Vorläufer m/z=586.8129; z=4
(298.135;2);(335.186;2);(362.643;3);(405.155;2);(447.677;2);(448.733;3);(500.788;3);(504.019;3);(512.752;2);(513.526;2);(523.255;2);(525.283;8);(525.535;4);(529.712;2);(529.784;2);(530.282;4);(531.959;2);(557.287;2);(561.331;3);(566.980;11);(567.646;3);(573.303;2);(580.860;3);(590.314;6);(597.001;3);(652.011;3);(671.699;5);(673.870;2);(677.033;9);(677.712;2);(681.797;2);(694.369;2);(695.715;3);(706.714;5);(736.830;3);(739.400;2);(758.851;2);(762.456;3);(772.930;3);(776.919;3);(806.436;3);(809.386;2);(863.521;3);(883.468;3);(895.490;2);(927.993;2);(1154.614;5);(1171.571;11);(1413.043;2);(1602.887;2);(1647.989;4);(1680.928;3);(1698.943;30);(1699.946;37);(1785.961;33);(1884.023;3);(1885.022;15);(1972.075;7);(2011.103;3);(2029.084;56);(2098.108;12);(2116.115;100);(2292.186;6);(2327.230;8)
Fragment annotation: 335.186 (y3+); 863.521 (y8+); 500.788 (y9++); 772.930 (y14++); 1698.943 (y16+); 566.980 (y16+++); 1785.961 (y17+); 1885.022 (y18+); 1972.075 (y19+); 2029.084 (y20+); 677.033 (y20+++); 2116.115 (y21+); 529.784 (y21++++); 1680.928 (y16-H2O+); 2011.103 (y20-H2O+); 2098.108 (y21-H2O+); 298.135 (b3-H2O+); 1699.946 (y16+ isotope)
First choice: EVSGSVSPGTKSEVHTSKLVTSK (90%)
PTMs: none
Elemental formula: C99H170N28O37
Calculated monoisotopic mass: 2343.2282 Da
Error: -2.4 ppm
Bond coverage: 10 of 22
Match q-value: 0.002
Precursor neutral mass: 2343.222 Da

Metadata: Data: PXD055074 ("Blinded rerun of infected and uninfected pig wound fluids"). Sample source (organism): Sus scrofa domesticus. Conditions of this sample: material: wound fluid from dressing; time: 24 hours post infection (day 1); extract: endogenous peptides (30 kDa filtrate). Proteolysis was carried out with trypsin. Spectra were acquired on timsTOF HT.